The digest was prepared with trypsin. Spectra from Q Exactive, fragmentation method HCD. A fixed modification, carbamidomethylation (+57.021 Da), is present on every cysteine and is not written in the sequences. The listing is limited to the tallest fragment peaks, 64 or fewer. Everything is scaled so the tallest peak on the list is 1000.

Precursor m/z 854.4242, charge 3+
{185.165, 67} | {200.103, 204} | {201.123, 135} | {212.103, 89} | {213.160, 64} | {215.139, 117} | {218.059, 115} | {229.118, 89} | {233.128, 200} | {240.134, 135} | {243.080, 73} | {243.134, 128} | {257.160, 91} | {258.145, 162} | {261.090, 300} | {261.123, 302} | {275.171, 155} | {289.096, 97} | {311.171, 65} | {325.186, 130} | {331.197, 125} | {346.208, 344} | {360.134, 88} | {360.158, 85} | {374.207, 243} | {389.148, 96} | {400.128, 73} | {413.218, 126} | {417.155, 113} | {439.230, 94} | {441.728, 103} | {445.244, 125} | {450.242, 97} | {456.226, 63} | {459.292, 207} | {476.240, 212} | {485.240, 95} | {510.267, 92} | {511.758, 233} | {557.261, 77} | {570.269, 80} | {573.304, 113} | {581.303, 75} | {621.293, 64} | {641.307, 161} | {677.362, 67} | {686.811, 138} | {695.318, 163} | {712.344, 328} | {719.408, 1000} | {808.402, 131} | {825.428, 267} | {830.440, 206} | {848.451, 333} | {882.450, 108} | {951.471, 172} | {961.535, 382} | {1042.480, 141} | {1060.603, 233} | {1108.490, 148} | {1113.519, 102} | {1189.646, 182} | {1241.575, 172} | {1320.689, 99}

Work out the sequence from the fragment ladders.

Neutral precursor mass: 2560.251 Da, from m/z 854.4242 at charge 3+.

y series, C-terminal end first, starting from the mass of water plus a proton (19.018):
y2 275.171: +256.153 = possibly K + Q
y3 346.208: +71.037 = A
y4 459.292: +113.084 = L/I
y6 719.408: +260.116 = possibly L/I + M(+15.99), or P + Y
y7 848.451: +129.043 = E
y8 961.535: +113.084 = L/I
y9 1060.603: +99.068 = V
y10 1189.646: +129.043 = E
y11 1320.689: +131.043 = M
Spacing between the final y ion and MH+: 1240.57 = unidentified residues

b ions, from the N-terminus, starting at a proton (1.007):
b ion 456.226: +455.219 = unidentified residues
b ion 570.269: +114.043 = N
b ion 641.307: +71.038 = A
b ion 712.344: +71.037 = A
b ion 825.428: +113.084 = L/I
b ion 882.450: +57.022 = G
b ion 1042.480: +160.030 = C(+57.02)
b ion 1113.519: +71.039 = A
b ion 1241.575: +128.056 = Q

So far the sequence reads [gap 455.219]NAALGCAQMEVLE[gap 260.116]LA[gap 256.153], with masses in place of the unread parts. L stands for leucine or isoleucine, which have the same mass.

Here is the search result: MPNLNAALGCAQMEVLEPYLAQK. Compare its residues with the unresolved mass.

- MPNL: calculated 455.220, observed 455.219
- PY: calculated 260.116, observed 260.116
- QK: calculated 256.154, observed 256.153
Calculated mass 2560.249 Da; observed 2560.251 Da.

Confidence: fairly confident
Not ruled out: PMNLNAALGCAQMEVLEPYLAQK - doubtful
Fragment annotation for the leading candidate:
ion	m/z
y2 +QK	275.171
y3 +A	346.208
y4 +L	459.292
y6 +PY	719.408
y7 +E	848.451
y8 +L	961.535
y9 +V	1060.603
y10 +E	1189.646
y11 +M	1320.689
b4	456.226
b5 +N	570.269
b6 +A	641.307
b7 +A	712.344
b8 +L	825.428
b9 +G	882.450
b10 +C	1042.480
b11 +A	1113.519
b12 +Q	1241.575
y2-H2O	257.160
y2-NH3	258.145
y7-H2O	830.440
b7-NH3	695.318
b8-NH3	808.402
internal VL-CO	185.165
internal AQ	200.103
internal EV-CO	201.123
internal PN	212.103
internal VL	213.160
internal LE-CO	215.139
internal GC	218.059
internal EV	229.118
internal PY-CO	233.128
internal ME-H2O	243.080
internal LE	243.134
internal ME	261.090
internal PY	261.123
internal GCA	289.096
internal PNL	325.186
internal CAQ	360.134
internal MEV	360.158
internal PYL	374.207
internal QME	389.148
internal GCAQ	417.155
internal PNLN	439.230
internal PYLA	445.244
internal PNLNA	510.267
internal PYLAQ	573.304
internal PNLNAA	581.303